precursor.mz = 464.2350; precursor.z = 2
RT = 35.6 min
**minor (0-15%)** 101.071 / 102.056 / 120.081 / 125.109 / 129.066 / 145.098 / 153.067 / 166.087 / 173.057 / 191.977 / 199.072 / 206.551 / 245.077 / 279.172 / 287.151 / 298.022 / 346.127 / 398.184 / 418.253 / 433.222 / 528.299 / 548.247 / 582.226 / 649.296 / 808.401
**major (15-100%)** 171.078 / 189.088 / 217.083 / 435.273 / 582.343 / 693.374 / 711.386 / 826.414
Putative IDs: {"TDEFRLF": "99%"}
PTMs: none
Monoisotopic mass: 926.4498 Da
Mass error: +6.1 ppm
Intensity explained: 81%
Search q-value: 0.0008
Precursor neutral mass: 926.455 Da
Order taken from the database: none
Identified fragments: [(102.056, "immonium E"), (120.081, "immonium F"), (166.087, "y1+"), (189.088, "a2+"), (199.072, "b2-H2O+"), (217.083, "b2+"), (245.077, "internal DE"), (279.172, "y2+"), (346.127, "b3+"), (433.222, "internal EFR"), (435.273, "y3+"), (548.247, "internal DEFR"), (582.343, "y4+"), (649.296, "b5+"), (693.374, "y5-H2O+"), (711.386, "y5+"), (808.401, "y6-H2O+"), (826.414, "y6+")]

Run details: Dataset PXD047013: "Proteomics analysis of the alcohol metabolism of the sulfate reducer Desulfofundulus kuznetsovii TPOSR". Taxon: Desulfofundulus sp. TPOSR. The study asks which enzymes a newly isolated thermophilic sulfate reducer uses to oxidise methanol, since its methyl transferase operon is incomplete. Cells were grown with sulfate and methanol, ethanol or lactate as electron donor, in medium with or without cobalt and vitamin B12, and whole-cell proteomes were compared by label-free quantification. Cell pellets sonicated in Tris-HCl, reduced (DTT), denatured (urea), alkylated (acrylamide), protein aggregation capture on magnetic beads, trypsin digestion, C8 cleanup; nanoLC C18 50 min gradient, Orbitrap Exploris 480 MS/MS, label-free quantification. Conditions of this sample: strain: TPOSR (DSM 110707); genome: GCF_011393055.1; material: cells; treatment: methanol (20 mM) as electron donor; time: mid-exponential phase. Digestion enzyme: trypsin. Tandem mass spectra were obtained on Orbitrap Exploris 480 by means of HCD fragmentation.